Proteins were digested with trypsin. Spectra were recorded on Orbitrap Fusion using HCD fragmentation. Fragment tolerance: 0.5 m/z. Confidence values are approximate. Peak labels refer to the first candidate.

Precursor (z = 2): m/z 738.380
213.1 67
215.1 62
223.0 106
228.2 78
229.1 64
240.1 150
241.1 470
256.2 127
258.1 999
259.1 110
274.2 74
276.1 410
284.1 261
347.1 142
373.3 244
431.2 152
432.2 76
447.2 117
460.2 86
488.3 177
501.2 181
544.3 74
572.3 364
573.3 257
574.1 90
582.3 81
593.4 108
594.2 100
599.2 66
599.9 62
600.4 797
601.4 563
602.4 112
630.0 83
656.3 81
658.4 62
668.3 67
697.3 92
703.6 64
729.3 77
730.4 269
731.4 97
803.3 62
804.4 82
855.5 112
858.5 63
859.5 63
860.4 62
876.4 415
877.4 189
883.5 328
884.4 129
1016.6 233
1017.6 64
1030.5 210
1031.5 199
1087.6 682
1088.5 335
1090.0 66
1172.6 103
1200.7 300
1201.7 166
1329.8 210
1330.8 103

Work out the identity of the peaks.
276.1 is y(2), 593.4 is y(5), 876.4 is y(7), 228.2 is b(2), 501.2 is b(5), 600.4 is b(6), 697.3 is b(7), 883.5 is b(8), 1030.5 is b(9), 1087.6 is b(10), 544.3 is b(10)(2+), 1200.7 is b(11), 1329.8 is b(12), 258.1 is y(2)-H2O, 858.5 is y(7)-H2O, 859.5 is y(7)-NH3, 582.3 is b(6)-H2O, 855.5 is a(8), 729.3 is precursor-H2O(2+), 877.4 is y(7) iso1, 884.4 is b(8) iso1, 1088.5 is b(10) iso1, 1201.7 is b(11) iso1, 1330.8 is b(12) iso1

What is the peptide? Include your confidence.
{"KVSGEVPWFGIEQ": "near certain, 99%"}

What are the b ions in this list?
b2, b5, b6, b7, b8, b9, b10, b11 and b12.

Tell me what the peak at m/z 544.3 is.
The ion observed at m/z 544.3 is b(10)(2+). It represents the first 10 residues (KVSGEVPWFG), charge 2+.

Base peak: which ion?
At m/z 258.1 the ion is y(2)-H2O, which denotes the last 2 residues (EQ), charge 1+ after loss of water.

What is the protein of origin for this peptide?
Glutamine synthetase, chloroplastic/mitochondrial (GLN2, Q43127), residues 176 to 188 (other genes whose proteins hold it: 2).